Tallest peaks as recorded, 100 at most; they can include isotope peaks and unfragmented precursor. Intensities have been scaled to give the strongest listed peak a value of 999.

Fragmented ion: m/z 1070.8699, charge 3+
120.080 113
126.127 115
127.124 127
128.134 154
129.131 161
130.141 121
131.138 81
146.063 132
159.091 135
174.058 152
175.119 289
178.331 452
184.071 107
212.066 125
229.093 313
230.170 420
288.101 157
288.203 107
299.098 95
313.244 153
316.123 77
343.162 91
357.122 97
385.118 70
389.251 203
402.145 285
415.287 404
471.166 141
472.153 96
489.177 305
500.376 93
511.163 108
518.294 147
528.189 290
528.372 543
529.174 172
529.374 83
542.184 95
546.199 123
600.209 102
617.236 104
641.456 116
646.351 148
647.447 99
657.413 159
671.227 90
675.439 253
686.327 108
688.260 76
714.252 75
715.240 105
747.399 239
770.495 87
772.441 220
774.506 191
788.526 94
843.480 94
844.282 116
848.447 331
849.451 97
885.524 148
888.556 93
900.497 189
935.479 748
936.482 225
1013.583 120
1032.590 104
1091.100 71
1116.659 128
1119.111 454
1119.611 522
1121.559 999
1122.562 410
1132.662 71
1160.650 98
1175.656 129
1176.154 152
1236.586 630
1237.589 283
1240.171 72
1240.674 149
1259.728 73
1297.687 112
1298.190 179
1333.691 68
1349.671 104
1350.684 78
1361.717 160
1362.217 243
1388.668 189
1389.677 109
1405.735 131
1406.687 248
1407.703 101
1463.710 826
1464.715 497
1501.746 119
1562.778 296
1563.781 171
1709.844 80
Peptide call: (+42.01)-MNNSGADEIGK(+229.16)LFVGGLDWSTTQETLR
Confidence in the match: almost certain, 99%
Alternatives: none found
Modifications: acetylation on the N-terminus and a TMT 6/10/11-plex tag on K11
Theoretical neutral mass: 3209.5866 Da
Precursor mass error: +0.4 ppm
Matched intensity: 81%
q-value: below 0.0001
From protein: DAZ-associated protein 1 (DAZAP1, Q96EP5)
Protein positions: 1-27
Protein's organism: Homo sapiens
Residues whose order the peaks leave open: G10-K11
Assigned peaks: 175.119 [y1]; 288.203 [y2]; 389.251 [y3]; 518.294 [y4]; 646.351 [y5]; 747.399 [y6]; 848.447 [y7]; 935.479 [y8]; 1121.559 [y9]; 1236.586 [y10]; 1349.671 [y11]; 1406.687 [y12]; 1463.710 [y13]; 1562.778 [y14]; 1709.844 [y15]; 1119.111 [y18 2+]; 1175.656 [y19 2+]; 1240.171 [y20 2+]; 1297.687 [y21 2+]; 1361.717 [y23 2+]; 174.058 [b1]; 288.101 [b2]; 402.145 [b3]; 489.177 [b4]; 546.199 [b5]; 617.236 [b6]; 1388.668 [b11]; 1501.746 [b12]; 385.118 [b3-NH3]; 471.166 [b4-H2O]; 472.153 [b4-NH3]; 528.189 [b5-H2O]; 529.174 [b5-NH3]; 600.209 [b6-NH3]; 714.252 [b7-H2O]; 715.240 [b7-NH3]; 844.282 [b8-NH3]; 686.327 [b11-NH3 2+]; 146.063 [a1]; 229.093 [internal NN]; 316.123 [internal NNS]; 343.162 [internal GGLD]; 415.287 [internal GK(+229.16)]; 528.372 [internal IGK(+229.16)]; 641.456 [internal IGK(+229.16)L]; 657.413 [internal EIGK(+229.16)]; 675.439 [internal GK(+229.16)LF]; 120.080 [F immonium]; 159.091 [W immonium]; 230.170 [tag ion]; 126.127 [reporter ion]; 127.124 [reporter ion]; 128.134 [reporter ion]; 129.131 [reporter ion]; 130.141 [reporter ion]; 131.138 [reporter ion]; 529.374 [internal IGK(+229.16) iso1]; 849.451 [y7 iso1]; 936.482 [y8 iso1]; 1119.611 [y18 2+ iso1]; 1122.562 [y9 iso1]; 1176.154 [y19 2+ iso1]; 1237.589 [y10 iso1]; 1240.674 [y20 2+ iso1]; 1298.190 [y21 2+ iso1]; 1350.684 [y11 iso1]; 1362.217 [y23 2+ iso1]; 1389.677 [b11 iso1]; 1464.715 [y13 iso1]; 1563.781 [y14 iso1]

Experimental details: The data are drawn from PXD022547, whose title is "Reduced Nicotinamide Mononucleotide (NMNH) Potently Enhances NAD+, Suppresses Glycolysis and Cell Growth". The material is from Homo sapiens. Experimental condition: material: cultured cells. Proteolysis was carried out with trypsin. Acquisition: HCD on Orbitrap Fusion Lumos.